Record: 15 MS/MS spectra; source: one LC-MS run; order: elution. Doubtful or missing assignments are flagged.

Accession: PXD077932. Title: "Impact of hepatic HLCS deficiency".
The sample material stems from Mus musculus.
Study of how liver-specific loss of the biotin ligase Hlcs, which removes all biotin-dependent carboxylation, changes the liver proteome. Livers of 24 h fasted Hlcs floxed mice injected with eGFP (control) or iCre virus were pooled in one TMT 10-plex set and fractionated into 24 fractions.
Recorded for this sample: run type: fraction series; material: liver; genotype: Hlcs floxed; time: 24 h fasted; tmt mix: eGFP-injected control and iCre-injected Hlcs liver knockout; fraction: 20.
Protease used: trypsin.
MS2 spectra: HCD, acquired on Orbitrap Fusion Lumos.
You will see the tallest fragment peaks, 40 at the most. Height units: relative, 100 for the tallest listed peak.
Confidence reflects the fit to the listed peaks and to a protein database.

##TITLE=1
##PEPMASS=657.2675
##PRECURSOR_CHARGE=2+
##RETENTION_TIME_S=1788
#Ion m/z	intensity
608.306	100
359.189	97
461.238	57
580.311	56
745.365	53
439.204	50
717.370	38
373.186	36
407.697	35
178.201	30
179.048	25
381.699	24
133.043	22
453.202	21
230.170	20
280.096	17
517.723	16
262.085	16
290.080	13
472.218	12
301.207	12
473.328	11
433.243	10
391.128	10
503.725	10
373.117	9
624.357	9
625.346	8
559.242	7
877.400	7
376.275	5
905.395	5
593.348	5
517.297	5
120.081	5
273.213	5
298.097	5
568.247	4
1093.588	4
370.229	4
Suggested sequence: [TMT6plex]-AC[Carbamidomethyl]FHC[Carbamidomethyl]ETC[Carbamidomethyl] (99%)
Modifications: a TMT 6/10/11-plex tag on the N-terminus, carbamidomethylation on C2, carbamidomethylation on C5 and carbamidomethylation on C8
Share of listed intensity explained: 64%
Backbone bonds with an ion: 7 of 7
Taxon: Mus musculus
Order taken from the database: none
Peaks accounted for: 120.081 -> F immonium, 133.043 -> C(cam) immonium, 179.048 -> y1, 230.170 -> tag ion, 262.085 -> y2-18, 273.213 -> a1, 280.096 -> y2, 290.080 -> int(C[Carbamidomethyl]E), 298.097 -> int(HC[Carbamidomethyl]), 301.207 -> b1, 373.186 -> b4^2, 391.128 -> y3-18, 433.243 -> a2, 453.202 -> b5^2, 461.238 -> b2, 517.723 -> b6^2, 559.242 -> b7-18^2, 568.247 -> b7^2, 580.311 -> a3, 608.306 -> b3, 717.370 -> a4, 745.365 -> b4, 877.400 -> a5, 905.395 -> b5

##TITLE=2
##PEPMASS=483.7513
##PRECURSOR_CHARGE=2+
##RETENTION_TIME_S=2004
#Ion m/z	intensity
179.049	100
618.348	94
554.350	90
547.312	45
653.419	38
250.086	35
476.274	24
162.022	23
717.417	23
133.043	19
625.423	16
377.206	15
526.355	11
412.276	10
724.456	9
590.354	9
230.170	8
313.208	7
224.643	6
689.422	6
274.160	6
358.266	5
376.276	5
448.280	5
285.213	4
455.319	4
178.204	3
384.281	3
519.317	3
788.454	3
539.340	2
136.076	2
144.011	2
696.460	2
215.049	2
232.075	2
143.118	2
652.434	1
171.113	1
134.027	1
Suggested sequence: [TMT6plex]-M[Oxidation]VAAVAC[Carbamidomethyl] (99%)
Modifications: a TMT 6/10/11-plex tag on the N-terminus, oxidation on M1 and carbamidomethylation on C7
Share of listed intensity explained: 84%
Backbone bonds with an ion: 6 of 6
Taxon: Mus musculus
Order taken from the database: none
Peaks accounted for: 133.043 -> C(cam) immonium, 143.118 -> int(VA-28), 171.113 -> int(VA), 179.049 -> y1, 230.170 -> tag ion, 232.075 -> y2-18, 250.086 -> y2, 377.206 -> b1, 412.276 -> b2-64, 448.280 -> a2, 476.274 -> b2, 519.317 -> a3, 547.312 -> b3, 554.350 -> b4-64, 590.354 -> a4, 618.348 -> b4, 653.419 -> b5-64, 689.422 -> a5, 717.417 -> b5, 724.456 -> b6-64, 788.454 -> b6

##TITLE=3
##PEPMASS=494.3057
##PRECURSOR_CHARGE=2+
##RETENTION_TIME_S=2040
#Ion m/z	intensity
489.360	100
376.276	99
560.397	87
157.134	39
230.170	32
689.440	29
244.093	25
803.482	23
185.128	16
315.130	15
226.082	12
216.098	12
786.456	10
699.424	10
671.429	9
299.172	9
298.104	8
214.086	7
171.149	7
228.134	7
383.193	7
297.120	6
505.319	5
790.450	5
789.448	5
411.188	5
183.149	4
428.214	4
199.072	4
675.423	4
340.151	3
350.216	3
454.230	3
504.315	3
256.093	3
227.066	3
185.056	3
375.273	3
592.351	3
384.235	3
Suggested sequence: ALNEALK[TMT6plex] (98%)
Modifications: a TMT 6/10/11-plex tag on K7
Share of listed intensity explained: 85%
Backbone bonds with an ion: 5 of 6
Order taken from the database: A1-L2
Peaks accounted for: 157.134 -> a2, 185.128 -> b2, 216.098 -> int(NE-28), 226.082 -> int(NE-18), 228.134 -> int(LN), 230.170 -> tag ion, 244.093 -> int(NE), 297.120 -> int(NEA-18), 299.172 -> b3, 315.130 -> int(NEA), 376.276 -> y1, 411.188 -> b4-17, 428.214 -> b4, 489.360 -> y2, 560.397 -> y3, 671.429 -> y4-18, 689.440 -> y4, 786.456 -> y5-17, 803.482 -> y5

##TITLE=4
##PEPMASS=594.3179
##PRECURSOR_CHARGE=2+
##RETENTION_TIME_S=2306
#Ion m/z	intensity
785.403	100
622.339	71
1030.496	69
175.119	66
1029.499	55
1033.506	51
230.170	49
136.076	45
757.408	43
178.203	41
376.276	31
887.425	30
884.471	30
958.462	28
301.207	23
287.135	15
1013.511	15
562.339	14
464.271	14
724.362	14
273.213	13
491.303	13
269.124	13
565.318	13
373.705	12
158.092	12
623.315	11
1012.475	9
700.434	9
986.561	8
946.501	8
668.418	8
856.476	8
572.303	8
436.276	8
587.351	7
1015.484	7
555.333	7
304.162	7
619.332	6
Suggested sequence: [TMT6plex]-AYTGYVER (99%)
Modifications: a TMT 6/10/11-plex tag on the N-terminus
Share of listed intensity explained: 59%
Backbone bonds with an ion: 7 of 7
Taxon: Mus musculus
Order taken from the database: none
Peaks accounted for: 136.076 -> Y immonium, 158.092 -> y1-17, 175.119 -> y1, 230.170 -> tag ion, 273.213 -> a1, 287.135 -> y2-17, 301.207 -> b1, 304.162 -> y2, 436.276 -> a2, 464.271 -> b2, 565.318 -> b3, 622.339 -> b4, 623.315 -> y5, 724.362 -> y6, 757.408 -> a5, 785.403 -> b5, 856.476 -> a6, 884.471 -> b6, 887.425 -> y7, 1013.511 -> b7

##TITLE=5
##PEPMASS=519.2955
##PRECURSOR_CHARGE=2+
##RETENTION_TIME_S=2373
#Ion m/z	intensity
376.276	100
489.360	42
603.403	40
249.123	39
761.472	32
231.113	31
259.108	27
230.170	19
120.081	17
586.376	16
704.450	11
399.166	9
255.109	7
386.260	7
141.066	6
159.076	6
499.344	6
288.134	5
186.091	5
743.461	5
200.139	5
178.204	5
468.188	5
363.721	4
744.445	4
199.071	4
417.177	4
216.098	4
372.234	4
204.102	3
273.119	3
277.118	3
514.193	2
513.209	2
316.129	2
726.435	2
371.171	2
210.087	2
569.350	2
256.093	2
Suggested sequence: EFGTNIK[TMT6plex] (99%)
Modifications: a TMT 6/10/11-plex tag on K7
Share of listed intensity explained: 79%
Backbone bonds with an ion: 5 of 6
Taxon: Mus musculus
Order taken from the database: E1-F2
Peaks accounted for: 120.081 -> F immonium, 141.066 -> int(GT-18), 159.076 -> int(GT), 216.098 -> int(TN), 230.170 -> tag ion, 249.123 -> a2, 255.109 -> int(GTN-18), 259.108 -> b2-18, 273.119 -> int(GTN), 277.118 -> b2, 316.129 -> b3-18, 372.234 -> y5-18^2, 376.276 -> y1, 417.177 -> b4-18, 489.360 -> y2, 586.376 -> y3-17, 603.403 -> y3, 704.450 -> y4, 743.461 -> y5-18, 744.445 -> y5-17, 761.472 -> y5

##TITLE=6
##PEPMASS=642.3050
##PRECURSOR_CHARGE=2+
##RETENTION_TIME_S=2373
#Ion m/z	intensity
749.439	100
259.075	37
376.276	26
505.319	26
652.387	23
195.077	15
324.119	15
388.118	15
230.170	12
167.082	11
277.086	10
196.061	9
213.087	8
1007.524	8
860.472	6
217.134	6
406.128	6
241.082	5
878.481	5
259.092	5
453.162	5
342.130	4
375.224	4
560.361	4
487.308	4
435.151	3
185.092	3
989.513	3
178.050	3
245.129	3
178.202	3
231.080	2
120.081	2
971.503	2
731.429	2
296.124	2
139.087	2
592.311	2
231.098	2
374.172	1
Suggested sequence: EM[Oxidation]EEPFEK[TMT6plex] (99%)
Modifications: oxidation on M2 and a TMT 6/10/11-plex tag on K8
Share of listed intensity explained: 80%
Backbone bonds with an ion: 6 of 7
Taxon: Mus musculus
Order taken from the database: E1-M2
Peaks accounted for: 120.081 -> F immonium, 213.087 -> b2-64, 217.134 -> int(PF-28), 230.170 -> tag ion, 231.098 -> int(EE-28), 241.082 -> int(EE-18), 245.129 -> int(PF), 259.075 -> b2-18, 259.092 -> int(EE), 277.086 -> b2, 342.130 -> b3-64, 374.172 -> int(EPF), 375.224 -> y4^2, 376.276 -> y1, 388.118 -> b3-18, 406.128 -> b3, 487.308 -> y2-18, 505.319 -> y2, 652.387 -> y3, 731.429 -> y4-18, 749.439 -> y4, 860.472 -> y5-18, 878.481 -> y5, 989.513 -> y6-18, 1007.524 -> y6

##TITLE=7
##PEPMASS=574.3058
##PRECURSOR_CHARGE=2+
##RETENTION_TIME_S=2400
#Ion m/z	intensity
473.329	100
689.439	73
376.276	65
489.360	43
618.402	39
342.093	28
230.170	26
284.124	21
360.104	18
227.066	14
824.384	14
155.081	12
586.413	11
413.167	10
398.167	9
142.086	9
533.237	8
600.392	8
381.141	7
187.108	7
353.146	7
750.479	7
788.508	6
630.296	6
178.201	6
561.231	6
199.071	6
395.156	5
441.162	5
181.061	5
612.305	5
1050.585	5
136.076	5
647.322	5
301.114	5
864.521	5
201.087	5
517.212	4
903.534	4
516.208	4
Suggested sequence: EDDVAELK[TMT6plex] (99%)
Modifications: a TMT 6/10/11-plex tag on K8
Share of listed intensity explained: 53%
Backbone bonds with an ion: 6 of 7
Order taken from the database: E1-D2
Peaks accounted for: 201.087 -> int(AE), 227.066 -> b2-18, 230.170 -> tag ion, 342.093 -> b3-18, 360.104 -> b3, 376.276 -> y1, 441.162 -> b4-18, 489.360 -> y2, 600.392 -> y3-18, 618.402 -> y3, 689.439 -> y4, 788.508 -> y5, 903.534 -> y6

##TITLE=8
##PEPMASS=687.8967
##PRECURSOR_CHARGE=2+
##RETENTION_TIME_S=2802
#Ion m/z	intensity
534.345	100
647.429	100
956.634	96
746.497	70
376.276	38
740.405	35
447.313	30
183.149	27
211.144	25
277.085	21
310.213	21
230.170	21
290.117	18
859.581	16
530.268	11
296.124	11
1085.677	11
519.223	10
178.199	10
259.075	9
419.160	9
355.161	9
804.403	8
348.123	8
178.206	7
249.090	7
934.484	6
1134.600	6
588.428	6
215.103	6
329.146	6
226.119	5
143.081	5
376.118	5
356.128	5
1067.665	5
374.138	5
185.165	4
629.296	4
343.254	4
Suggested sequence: AAM[Oxidation]EPIVISAK[TMT6plex] (99%)
Modifications: oxidation on M3 and a TMT 6/10/11-plex tag on K11
Share of listed intensity explained: 83%
Backbone bonds with an ion: 9 of 10
Taxon: Mus musculus
Order taken from the database: none
Peaks accounted for: 143.081 -> b2, 183.149 -> int(PI-28), 211.144 -> int(PI), 226.119 -> b3-64, 230.170 -> tag ion, 249.090 -> int(M[Oxidation]E-28), 259.075 -> int(M[Oxidation]E-18), 277.085 -> int(M[Oxidation]E), 290.117 -> b3, 310.213 -> int(PIV), 348.123 -> int(AM[Oxidation]E), 355.161 -> b4-64, 356.128 -> int(M[Oxidation]EP-18), 374.138 -> int(M[Oxidation]EP), 376.276 -> y1, 419.160 -> b4, 447.313 -> y2, 534.345 -> y3, 629.296 -> b6, 647.429 -> y4, 746.497 -> y5, 859.581 -> y6, 956.634 -> y7, 1067.665 -> y8-18, 1085.677 -> y8

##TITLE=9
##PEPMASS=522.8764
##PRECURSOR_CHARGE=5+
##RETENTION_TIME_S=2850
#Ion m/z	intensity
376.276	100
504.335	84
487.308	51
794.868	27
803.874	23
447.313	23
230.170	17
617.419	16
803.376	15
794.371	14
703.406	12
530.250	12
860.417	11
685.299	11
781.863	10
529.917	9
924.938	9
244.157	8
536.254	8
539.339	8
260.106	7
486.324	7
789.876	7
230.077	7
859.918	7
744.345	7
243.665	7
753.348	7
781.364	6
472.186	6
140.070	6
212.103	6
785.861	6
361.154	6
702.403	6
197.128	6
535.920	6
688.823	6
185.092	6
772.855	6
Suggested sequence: QTMQVDEHARPQTTLEQLQK[TMT6plex] (60%)
Peaks accounted for: 212.103 -> b2-18, 230.170 -> tag ion, 244.157 -> y2-17^2, 260.106 -> int(MQ), 361.154 -> b3, 376.276 -> y1, 472.186 -> b4-17, 486.324 -> y2-18, 487.308 -> y2-17, 504.335 -> y2, 617.419 -> y3, 685.299 -> b6-18, 753.348 -> b13-17^2, 803.376 -> b14-18^2, 803.874 -> b14-17^2, 859.918 -> b15-18^2, 860.417 -> b15-17^2, 924.938 -> b16-17^2

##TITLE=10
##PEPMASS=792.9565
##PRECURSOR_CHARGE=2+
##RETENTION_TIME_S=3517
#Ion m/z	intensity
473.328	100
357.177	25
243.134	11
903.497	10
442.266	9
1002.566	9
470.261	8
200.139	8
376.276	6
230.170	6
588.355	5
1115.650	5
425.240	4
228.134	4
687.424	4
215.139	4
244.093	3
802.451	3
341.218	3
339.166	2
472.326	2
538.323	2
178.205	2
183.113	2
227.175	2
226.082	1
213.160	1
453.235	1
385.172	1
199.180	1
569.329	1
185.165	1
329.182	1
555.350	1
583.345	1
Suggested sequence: LENIIVTDVDPK[TMT6plex] (99%)
Modifications: a TMT 6/10/11-plex tag on K12
Share of listed intensity explained: 95%
Backbone bonds with an ion: 10 of 11
Taxon: Mus musculus
Order taken from the database: L1-E2
Peaks accounted for: 185.165 -> int(IV-28), 199.180 -> int(II-28), 200.139 -> int(NI-28), 213.160 -> int(IV), 215.139 -> a2, 226.082 -> int(EN-18), 227.175 -> int(II), 228.134 -> int(NI), 230.170 -> tag ion, 243.134 -> b2, 244.093 -> int(EN), 329.182 -> a3, 339.166 -> b3-18, 341.218 -> int(NII), 357.177 -> b3, 376.276 -> y1, 442.266 -> a4, 453.235 -> b4-17, 470.261 -> b4, 473.328 -> y2, 555.350 -> a5, 583.345 -> b5, 588.355 -> y3, 687.424 -> y4, 802.451 -> y5, 903.497 -> y6, 1002.566 -> y7, 1115.650 -> y8

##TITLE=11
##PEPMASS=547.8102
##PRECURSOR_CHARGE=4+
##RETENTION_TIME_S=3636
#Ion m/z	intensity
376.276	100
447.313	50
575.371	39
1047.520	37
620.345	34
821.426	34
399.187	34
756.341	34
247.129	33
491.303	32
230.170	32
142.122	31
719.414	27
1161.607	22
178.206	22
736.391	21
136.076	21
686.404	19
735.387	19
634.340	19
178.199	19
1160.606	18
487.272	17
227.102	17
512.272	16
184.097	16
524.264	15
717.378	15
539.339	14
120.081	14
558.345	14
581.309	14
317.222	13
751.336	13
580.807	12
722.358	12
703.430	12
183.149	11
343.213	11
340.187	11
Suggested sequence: GHRIEEVPELPLVVEDK[TMT6plex] (99%)
Modifications: a TMT 6/10/11-plex tag on K17
Share of listed intensity explained: 42%
Backbone bonds with an ion: 8 of 16
Taxon: Mus musculus
Order taken from the database: G1-E6, P8-E9, P11-V13
Peaks accounted for: 230.170 -> tag ion, 340.187 -> int(PEL), 376.276 -> y1, 491.303 -> y2, 524.264 -> b9^2, 580.807 -> b10^2, 581.309 -> b10^2 isotope, 620.345 -> y3, 719.414 -> y4, 722.358 -> b6, 821.426 -> b7, 1047.520 -> b9, 1160.606 -> b10, 1161.607 -> b10 isotope

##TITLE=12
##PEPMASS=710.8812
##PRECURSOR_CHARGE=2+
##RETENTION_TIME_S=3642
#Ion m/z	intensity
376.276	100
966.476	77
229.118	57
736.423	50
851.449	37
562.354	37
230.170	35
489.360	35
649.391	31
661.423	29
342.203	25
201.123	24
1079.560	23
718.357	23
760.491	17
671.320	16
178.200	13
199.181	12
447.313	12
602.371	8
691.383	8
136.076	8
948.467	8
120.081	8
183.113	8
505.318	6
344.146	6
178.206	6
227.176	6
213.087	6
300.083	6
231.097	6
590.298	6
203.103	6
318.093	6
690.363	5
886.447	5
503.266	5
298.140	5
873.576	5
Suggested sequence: TEDDSLVVWK[TMT6plex] (99%)
Modifications: a TMT 6/10/11-plex tag on K10
Share of listed intensity explained: 32%
Backbone bonds with an ion: 6 of 9
Taxon: Mus musculus
Order taken from the database: T1-E2, D3-S5
Peaks accounted for: 203.103 -> a2, 213.087 -> b2-18, 230.170 -> tag ion, 231.097 -> b2, 300.083 -> int(DDS-18), 318.093 -> int(DDS), 376.276 -> y1, 562.354 -> y2, 661.423 -> y3, 760.491 -> y4, 873.576 -> y5

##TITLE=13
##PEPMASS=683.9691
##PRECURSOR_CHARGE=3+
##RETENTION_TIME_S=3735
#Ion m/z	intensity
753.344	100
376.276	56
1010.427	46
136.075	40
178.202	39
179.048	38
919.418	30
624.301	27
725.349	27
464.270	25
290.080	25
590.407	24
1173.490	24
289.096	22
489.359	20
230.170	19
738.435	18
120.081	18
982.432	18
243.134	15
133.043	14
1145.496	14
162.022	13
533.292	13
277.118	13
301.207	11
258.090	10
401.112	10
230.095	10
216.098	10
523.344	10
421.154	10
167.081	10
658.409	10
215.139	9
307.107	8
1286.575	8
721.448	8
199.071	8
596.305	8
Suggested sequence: [TMT6plex]-AYC[Carbamidomethyl]EPC[Carbamidomethyl]YINTLEQC[Carbamidomethyl] (99%)
Modifications: a TMT 6/10/11-plex tag on the N-terminus, carbamidomethylation on C3, carbamidomethylation on C6 and carbamidomethylation on C14
Share of listed intensity explained: 64%
Backbone bonds with an ion: 9 of 13
Taxon: Mus musculus
Order taken from the database: P5-C6, N9-E12
Peaks accounted for: 133.043 -> C(cam) immonium, 136.075 -> Y immonium, 179.048 -> y1, 215.139 -> int(TL), 216.098 -> int(NT), 230.095 -> int(PC[Carbamidomethyl]-28), 230.170 -> tag ion, 243.134 -> int(LE), 258.090 -> int(PC[Carbamidomethyl]), 289.096 -> y2-18, 290.080 -> y2-17, 301.207 -> b1, 307.107 -> y2, 421.154 -> int(PC[Carbamidomethyl]Y), 464.270 -> b2, 596.305 -> a3, 624.301 -> b3, 725.349 -> a4, 753.344 -> b4, 982.432 -> a6, 1010.427 -> b6, 1145.496 -> a7, 1173.490 -> b7, 1286.575 -> b8

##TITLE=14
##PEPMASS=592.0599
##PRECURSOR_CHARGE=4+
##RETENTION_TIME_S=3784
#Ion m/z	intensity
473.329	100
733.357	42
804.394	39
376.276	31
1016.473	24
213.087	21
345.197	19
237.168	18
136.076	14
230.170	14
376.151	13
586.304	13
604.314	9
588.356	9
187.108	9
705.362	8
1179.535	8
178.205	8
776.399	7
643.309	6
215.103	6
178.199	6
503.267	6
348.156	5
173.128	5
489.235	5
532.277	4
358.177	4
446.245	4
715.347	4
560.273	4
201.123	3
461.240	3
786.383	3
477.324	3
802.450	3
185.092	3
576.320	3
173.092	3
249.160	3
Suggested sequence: [TMT6plex]-N[Deamidated]TGTEAPDYLATVDVDPK[TMT6plex] (99%)
Modifications: a TMT 6/10/11-plex tag on the N-terminus, deamidation on N1 and a TMT 6/10/11-plex tag on K18
Share of listed intensity explained: 91%
Backbone bonds with an ion: 12 of 17
Order taken from the database: P7-D8, L10-V13, D14-V15
Peaks accounted for: 136.076 -> Y immonium, 173.092 -> int(AT), 173.128 -> int(TV-28), 185.092 -> int(PD-28), 187.108 -> int(VD-28), 201.123 -> int(TV), 213.087 -> int(PD), 215.103 -> int(VD), 230.170 -> tag ion, 237.168 -> y2^2, 345.197 -> b1, 376.151 -> int(PDY), 376.276 -> y1, 446.245 -> b2, 473.329 -> y2, 489.235 -> int(PDYL), 503.267 -> b3, 560.273 -> int(PDYLA), 576.320 -> a4, 586.304 -> b4-18, 588.356 -> y3, 604.314 -> b4, 705.362 -> a5, 715.347 -> b5-18, 733.357 -> b5, 776.399 -> a6, 786.383 -> b6-18, 802.450 -> y5, 804.394 -> b6, 1016.473 -> b8, 1179.535 -> b9

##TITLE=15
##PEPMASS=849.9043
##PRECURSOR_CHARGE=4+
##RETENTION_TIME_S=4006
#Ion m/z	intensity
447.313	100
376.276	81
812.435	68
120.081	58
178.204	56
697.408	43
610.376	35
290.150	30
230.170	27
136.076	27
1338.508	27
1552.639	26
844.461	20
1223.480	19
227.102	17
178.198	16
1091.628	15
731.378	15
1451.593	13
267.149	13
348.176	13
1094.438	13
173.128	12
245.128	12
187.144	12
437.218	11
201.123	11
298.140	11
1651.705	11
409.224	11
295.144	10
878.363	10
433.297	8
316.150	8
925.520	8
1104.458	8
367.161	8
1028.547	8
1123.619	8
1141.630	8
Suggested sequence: AAFFVTLDESEQGYREEDPEASIDSYAK[TMT6plex] (90%)
Modifications: a TMT 6/10/11-plex tag on K28
Share of listed intensity explained: 64%
Backbone bonds with an ion: 8 of 27
Taxon: Mus musculus
Order taken from the database: A1-F3, V5-S22
Peaks accounted for: 120.081 -> F immonium, 136.076 -> Y immonium, 173.128 -> int(VT-28), 201.123 -> int(VT), 227.102 -> int(PE), 230.170 -> tag ion, 267.149 -> int(FF-28), 290.150 -> b3, 295.144 -> int(FF), 298.140 -> int(PEA), 316.150 -> int(SID), 376.276 -> y1, 409.224 -> a4, 437.218 -> b4, 447.313 -> y2, 610.376 -> y3, 697.408 -> y4, 812.435 -> y5, 925.520 -> y6